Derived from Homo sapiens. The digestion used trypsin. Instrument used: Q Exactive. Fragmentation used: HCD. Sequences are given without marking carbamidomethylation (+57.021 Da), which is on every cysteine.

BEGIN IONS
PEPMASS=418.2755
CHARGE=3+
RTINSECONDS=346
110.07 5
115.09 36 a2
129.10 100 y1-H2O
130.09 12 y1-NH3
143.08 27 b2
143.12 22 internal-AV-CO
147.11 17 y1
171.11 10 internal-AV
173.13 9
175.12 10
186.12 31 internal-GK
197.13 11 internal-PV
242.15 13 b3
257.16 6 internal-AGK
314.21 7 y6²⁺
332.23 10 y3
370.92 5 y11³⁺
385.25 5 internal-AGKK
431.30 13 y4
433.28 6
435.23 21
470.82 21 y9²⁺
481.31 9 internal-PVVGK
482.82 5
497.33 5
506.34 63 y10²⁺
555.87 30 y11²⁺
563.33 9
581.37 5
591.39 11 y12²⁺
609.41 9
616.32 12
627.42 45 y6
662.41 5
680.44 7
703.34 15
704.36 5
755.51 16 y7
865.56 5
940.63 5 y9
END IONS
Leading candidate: AAVAGKKPVVGKK (very strong, 99%)
PTMs: none | Error: +1.6 ppm | Explained intensity: 79% | Backbone bonds with an ion: 9 of 12 | Protein: Large ribosomal subunit protein uL4 (RPL4, P36578) | Residues the ladder does not order: G5-K6, P8-V9, G11-K12